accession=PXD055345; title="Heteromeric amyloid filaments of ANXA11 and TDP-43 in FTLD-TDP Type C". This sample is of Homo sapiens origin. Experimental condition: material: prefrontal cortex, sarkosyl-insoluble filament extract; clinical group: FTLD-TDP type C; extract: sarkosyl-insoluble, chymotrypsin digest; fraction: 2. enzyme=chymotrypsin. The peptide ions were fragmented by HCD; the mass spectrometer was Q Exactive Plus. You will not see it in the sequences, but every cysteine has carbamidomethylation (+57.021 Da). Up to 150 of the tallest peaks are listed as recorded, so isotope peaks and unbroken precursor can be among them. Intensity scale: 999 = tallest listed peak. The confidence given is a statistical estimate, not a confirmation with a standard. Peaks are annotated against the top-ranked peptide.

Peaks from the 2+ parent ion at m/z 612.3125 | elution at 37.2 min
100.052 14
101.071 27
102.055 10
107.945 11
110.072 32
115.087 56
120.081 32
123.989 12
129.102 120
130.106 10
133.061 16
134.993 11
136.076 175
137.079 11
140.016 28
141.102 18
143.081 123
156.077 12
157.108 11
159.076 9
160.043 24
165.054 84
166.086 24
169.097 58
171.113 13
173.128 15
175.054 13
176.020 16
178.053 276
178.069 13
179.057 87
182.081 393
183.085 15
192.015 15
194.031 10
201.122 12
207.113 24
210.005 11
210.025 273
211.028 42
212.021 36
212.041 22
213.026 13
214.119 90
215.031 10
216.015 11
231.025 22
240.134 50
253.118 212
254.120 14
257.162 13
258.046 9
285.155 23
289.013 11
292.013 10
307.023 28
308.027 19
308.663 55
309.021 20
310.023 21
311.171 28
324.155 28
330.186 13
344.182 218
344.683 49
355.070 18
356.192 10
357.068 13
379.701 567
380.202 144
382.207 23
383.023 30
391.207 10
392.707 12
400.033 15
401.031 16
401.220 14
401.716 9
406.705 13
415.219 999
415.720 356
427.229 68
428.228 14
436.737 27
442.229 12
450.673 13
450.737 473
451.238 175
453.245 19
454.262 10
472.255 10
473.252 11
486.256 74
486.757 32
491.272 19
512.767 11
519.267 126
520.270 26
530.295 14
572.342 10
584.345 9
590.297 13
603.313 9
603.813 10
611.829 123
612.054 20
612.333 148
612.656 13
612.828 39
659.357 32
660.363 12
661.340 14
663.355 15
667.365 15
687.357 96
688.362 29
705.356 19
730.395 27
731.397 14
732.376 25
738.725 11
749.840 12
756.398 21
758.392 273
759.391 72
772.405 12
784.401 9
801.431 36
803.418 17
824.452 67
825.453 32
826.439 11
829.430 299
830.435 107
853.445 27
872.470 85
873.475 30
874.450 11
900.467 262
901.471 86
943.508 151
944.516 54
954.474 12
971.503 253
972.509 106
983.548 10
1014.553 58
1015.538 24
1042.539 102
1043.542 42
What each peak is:
182.081 → y1 +Y
253.118 → y2 +A
324.155 → y3 +A
705.356 → y8
391.207 → b3 +RYA
519.267 → b4 +Q
687.357 → b6 +PA
344.182 → b6^2
758.392 → b7 +A
379.701 → b7^2
829.430 → b8 +A
415.219 → b8^2
900.467 → b9 +A
450.737 → b9^2
971.503 → b10 +A
486.256 → b10^2
1042.539 → b11 +A
406.705 → b8-NH3^2
442.229 → b9-NH3^2
954.474 → b10-NH3
512.767 → b11-H2O^2
491.272 → a4
730.395 → a7
801.431 → a8
872.470 → a9
943.508 → a10
1014.553 → a11
115.087 → internal AA-CO
141.102 → internal PA-CO
143.081 → internal AA
169.097 → internal PA
214.119 → internal AAA
240.134 → internal PAA
285.155 → internal AAAA
311.171 → internal PAAA
382.207 → internal PAAAA
453.245 → internal PAAAAA
101.071 → imm. Q
136.076 → imm. Y
137.079 → imm. Y iso1
183.085 → y1 iso1
254.120 → y2 iso1
344.683 → b6^2 iso1
380.202 → b7^2 iso1
415.720 → b8^2 iso1
451.238 → b9^2 iso1
486.757 → b10^2 iso1
520.270 → b4 iso1
688.362 → b6 iso1
731.397 → a7 iso1
759.391 → b7 iso1
830.435 → b8 iso1
873.475 → a9 iso1
901.471 → b9 iso1
944.516 → a10 iso1
972.509 → b10 iso1
1043.542 → b11 iso1
Assignment: RYAQPAAAAAAY
Estimated confidence: 99%
Alternative assignments: nothing close
Mass error: +0.8 ppm
Intensity explained: 72%
Bond coverage: 8 of 11
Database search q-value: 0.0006
Organism: Homo sapiens
Precursor neutral mass: 1222.610 Da